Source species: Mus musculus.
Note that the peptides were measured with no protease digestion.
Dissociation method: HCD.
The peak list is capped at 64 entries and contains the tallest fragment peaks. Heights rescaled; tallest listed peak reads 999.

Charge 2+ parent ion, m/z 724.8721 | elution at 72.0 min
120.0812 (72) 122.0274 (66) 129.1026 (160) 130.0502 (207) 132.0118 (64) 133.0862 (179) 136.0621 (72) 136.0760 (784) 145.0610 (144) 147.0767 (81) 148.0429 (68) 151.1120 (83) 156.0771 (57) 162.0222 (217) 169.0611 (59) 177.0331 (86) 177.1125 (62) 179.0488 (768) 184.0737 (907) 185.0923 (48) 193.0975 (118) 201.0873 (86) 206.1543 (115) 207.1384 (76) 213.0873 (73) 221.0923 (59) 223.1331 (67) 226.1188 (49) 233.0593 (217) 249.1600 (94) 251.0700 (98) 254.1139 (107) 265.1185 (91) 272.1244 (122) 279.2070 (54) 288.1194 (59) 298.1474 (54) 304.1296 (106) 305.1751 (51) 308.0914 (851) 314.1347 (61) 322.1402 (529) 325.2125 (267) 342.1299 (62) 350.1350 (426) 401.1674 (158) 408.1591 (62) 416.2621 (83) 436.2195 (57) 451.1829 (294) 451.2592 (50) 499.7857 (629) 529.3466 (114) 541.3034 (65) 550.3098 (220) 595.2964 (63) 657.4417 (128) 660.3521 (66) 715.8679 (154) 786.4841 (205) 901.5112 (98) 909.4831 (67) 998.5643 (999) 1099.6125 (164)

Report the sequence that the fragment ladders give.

The precursor at m/z 724.8721 with charge 2+ has a neutral mass of 1447.730 Da.

Reading the y ions from the C-terminus, with water plus a proton (19.018) as the start:
y1 147.0767: +128.0589 = Q
y3 416.2621: +269.1854 = perhaps L/I + R (order unknown)
y4 529.3466: +113.0845 = L/I
y5 657.4417: +128.0951 = K
y6 786.4841: +129.0424 = E
y7 901.5112: +115.0271 = D
y8 998.5643: +97.0531 = P
y9 1099.6125: +101.0482 = T
MH+ exceeds the last y ion by 349.12, corresponding to perhaps W + Y (order unknown)

Take a proton (1.007) as the start and read the b series from the N-terminus:
b1 130.0502: +129.0429 = a mass that would fit E
b3 350.1350: +220.0848 = perhaps G + Y (order unknown)
b4 451.1829: +101.0479 = T

These singly charged ions give only part of the sequence: {129.0429}{220.0848}TPDEKL{269.1854}Q. I and L are not distinguished.

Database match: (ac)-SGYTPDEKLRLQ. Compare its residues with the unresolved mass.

129.0429 Da is (ac)-S, whose residues add up to 129.043.
220.0848 Da is GY, whose residues add up to 220.085.
269.1854 Da is RL, whose residues add up to 269.185.
The peptide's calculated mass is 1447.731 Da.

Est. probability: 0.99
Explained peaks: 147.0767 = y1 | 416.2621 = y3 | 529.3466 = y4 | 657.4417 = y5 | 786.4841 = y6 | 901.5112 = y7 | 451.2592 = y7²⁺ | 998.5643 = y8 | 499.7857 = y8²⁺ | 1099.6125 = y9 | 550.3098 = y9²⁺ | 660.3521 = y11²⁺ | 130.0502 = b1 | 350.1350 = b3 | 451.1829 = b4 | 595.2964 = b10²⁺ | 541.3034 = y9-H2O²⁺ | 169.0611 = b2-H2O | 322.1402 = a3 | 715.8679 = p-H2O²⁺ | 185.0923 = int. PD-CO | 193.0975 = int. GY-CO | 213.0873 = int. PD | 221.0923 = int. GY | 265.1185 = int. YT | 314.1347 = int. TPD | 342.1299 = int. PDE | 136.0760 = immonium Y